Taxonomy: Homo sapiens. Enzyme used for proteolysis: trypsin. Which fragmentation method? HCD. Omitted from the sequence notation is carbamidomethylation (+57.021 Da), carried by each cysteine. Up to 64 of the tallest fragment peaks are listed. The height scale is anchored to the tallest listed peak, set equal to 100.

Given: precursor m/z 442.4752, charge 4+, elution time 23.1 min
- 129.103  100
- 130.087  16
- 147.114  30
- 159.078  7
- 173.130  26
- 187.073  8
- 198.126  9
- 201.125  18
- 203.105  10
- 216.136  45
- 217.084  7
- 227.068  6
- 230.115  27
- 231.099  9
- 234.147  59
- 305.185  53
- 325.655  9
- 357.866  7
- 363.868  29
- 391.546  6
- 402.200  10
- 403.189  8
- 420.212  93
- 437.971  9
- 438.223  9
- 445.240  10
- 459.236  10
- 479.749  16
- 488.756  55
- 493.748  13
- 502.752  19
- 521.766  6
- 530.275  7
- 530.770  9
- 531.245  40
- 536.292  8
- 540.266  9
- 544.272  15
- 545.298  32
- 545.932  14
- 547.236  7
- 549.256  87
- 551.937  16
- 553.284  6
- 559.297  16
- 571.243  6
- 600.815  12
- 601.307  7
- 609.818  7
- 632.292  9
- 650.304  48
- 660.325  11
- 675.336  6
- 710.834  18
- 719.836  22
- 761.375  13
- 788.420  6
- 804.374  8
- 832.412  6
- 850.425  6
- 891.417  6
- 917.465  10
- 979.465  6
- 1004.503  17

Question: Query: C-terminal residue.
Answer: K = lysine.

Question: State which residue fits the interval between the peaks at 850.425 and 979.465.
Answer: The peaks are 129.040 apart, matching glutamate (E) with residue mass 129.043.

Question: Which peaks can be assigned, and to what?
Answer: 147.114 = y(1) +K, 234.147 = y(2) +S, 305.185 = y(3) +A, 420.212 = y(4) +D, 549.256 = y(5) +E, 650.304 = y(6) +T, 325.655 = y(6)++, 850.425 = y(8) +SL, 979.465 = y(9) +E, 719.836 = y(13)++, 551.937 = y(15)+++ +SK, 201.125 = b(2) +LS, 545.298 = b(5) +KSE, 660.325 = b(6) +D, 788.420 = b(7) +K, 917.465 = b(8) +E, 459.236 = b(8)++, 1004.503 = b(9) +S, 502.752 = b(9)++, 559.297 = b(10)++ +L, 609.818 = b(11)++ +T, 129.103 = y(1)-H2O, 130.087 = y(1)-NH3, 216.136 = y(2)-H2O, 402.200 = y(4)-H2O, 403.189 = y(4)-NH3, 531.245 = y(5)-H2O, 632.292 = y(6)-H2O, 832.412 = y(8)-H2O, 710.834 = y(13)-H2O++, 493.748 = b(9)-H2O++, 600.815 = b(11)-H2O++, 601.307 = b(11)-NH3++, 173.130 = a(2), 437.971 = p-H2O++++, 438.223 = p-NH3++++, 159.078 = internal-AS, 187.073 = internal-DA, 203.105 = internal-TE-CO, 217.084 = internal-SE, 231.099 = internal-TE

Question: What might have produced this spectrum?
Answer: LSKSEDKESLTEDASK (0.99)

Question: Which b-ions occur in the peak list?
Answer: b2, b5, b6, b7, b8, b9, b10 and b11.